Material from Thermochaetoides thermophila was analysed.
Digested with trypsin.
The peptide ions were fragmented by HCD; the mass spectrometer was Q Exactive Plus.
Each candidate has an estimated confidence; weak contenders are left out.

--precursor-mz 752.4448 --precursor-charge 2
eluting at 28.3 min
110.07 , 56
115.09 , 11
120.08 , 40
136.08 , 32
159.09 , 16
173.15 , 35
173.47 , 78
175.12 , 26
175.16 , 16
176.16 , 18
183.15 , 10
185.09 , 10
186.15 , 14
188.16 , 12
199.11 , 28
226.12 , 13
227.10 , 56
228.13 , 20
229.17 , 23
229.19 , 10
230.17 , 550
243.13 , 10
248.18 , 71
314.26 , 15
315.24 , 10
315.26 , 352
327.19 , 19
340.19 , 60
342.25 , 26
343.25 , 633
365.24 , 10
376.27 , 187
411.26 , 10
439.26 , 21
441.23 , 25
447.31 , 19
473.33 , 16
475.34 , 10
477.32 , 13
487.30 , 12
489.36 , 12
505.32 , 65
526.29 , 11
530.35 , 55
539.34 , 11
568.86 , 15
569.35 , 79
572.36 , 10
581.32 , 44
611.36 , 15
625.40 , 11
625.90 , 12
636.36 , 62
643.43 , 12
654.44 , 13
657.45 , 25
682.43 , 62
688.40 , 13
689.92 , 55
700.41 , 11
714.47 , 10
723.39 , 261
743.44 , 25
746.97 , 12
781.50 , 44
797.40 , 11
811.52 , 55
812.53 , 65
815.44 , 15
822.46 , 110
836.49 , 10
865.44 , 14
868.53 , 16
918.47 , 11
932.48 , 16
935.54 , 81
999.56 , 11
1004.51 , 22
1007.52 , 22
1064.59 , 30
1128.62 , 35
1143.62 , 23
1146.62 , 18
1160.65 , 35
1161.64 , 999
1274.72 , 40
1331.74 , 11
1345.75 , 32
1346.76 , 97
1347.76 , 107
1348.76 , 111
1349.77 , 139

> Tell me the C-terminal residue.
Lysine [K].

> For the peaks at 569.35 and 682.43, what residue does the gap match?
Observed 113.08, residue mass 113.08, matched to leucine or isoleucine (L/I).

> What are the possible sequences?
(+229.16)-IPELVSMEK(+229.16) 99%

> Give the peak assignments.
y8 at 1161.64; b1 at 343.25; tag ion at 230.17; a1 at 315.26; y4 at 723.39; y1 at 376.27; y5 at 822.46; y6 at 935.54; b3 at 569.35; y2 at 505.32; y3 at 636.36; b4 at 682.43; internal PEL at 340.19; internal PE at 227.10; y8++ at 581.32; b5 at 781.50; b8 at 1128.62; y7 at 1064.59; internal PE-CO at 199.11; precursor-H2O++ at 743.44; y8-H2O at 1143.62; internal PELV at 439.26; b6 at 868.53; a4 at 654.44; y2-H2O at 487.30; internal PELVS at 526.29; internal EL at 243.13

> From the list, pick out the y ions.
y1, y2, y3, y4, y5, y6, y7 and y8.